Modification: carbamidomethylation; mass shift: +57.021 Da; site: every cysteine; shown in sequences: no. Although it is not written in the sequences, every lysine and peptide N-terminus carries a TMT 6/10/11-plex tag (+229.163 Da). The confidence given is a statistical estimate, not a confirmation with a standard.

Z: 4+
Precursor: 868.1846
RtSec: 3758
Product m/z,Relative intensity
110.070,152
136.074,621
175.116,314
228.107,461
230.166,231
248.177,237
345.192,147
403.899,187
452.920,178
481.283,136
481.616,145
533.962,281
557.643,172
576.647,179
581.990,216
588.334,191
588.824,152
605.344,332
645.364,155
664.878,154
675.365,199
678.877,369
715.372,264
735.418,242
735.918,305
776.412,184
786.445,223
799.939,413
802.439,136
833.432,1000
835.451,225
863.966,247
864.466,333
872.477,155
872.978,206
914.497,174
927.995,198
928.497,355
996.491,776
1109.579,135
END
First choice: DIQEHKFIEAGQYNDNLYGTSVQSVR - 90%
Mods: only the fixed ones; Elemental formula: C147[13C]8H239N39[15N]2O49; Calculated monoisotopic mass: 3468.7679 Da; Precursor error: -16.9 ppm; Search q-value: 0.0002; Precursor neutral mass: 3468.709 Da
Identified fragments: imm H at 110.070; imm Y at 136.074; y1 at 175.116; cleaved tag at 230.166; b1 at 345.192; b6+++ at 403.899; b7+++ at 452.920; y5 at 588.334; b6++ at 605.344; y6 at 675.365; b7++ at 678.877; b4 at 715.372; b8++ at 735.418; b8++ 13C at 735.918; y7 at 776.412; b9++ at 799.939; y8 at 833.432; b10++ at 835.451; b11++ at 863.966; b11++ 13C at 864.466; b12++ at 927.995; b12++ 13C at 928.497; y9 at 996.491; y10 at 1109.579

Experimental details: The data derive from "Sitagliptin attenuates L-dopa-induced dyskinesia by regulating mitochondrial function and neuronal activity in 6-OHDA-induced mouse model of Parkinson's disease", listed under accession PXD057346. This sample is of Mus musculus origin. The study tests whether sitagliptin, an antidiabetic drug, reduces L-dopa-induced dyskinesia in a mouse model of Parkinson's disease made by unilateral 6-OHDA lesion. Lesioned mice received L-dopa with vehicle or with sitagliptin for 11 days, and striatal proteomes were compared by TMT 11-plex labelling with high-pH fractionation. The sample: run type: fraction series; material: striatum; mixed conditions: vehicle + L-dopa and sitagliptin + L-dopa; fraction: fraction 03. The digest was prepared with trypsin. Instrument and fragmentation method: Orbitrap Exploris 240, HCD.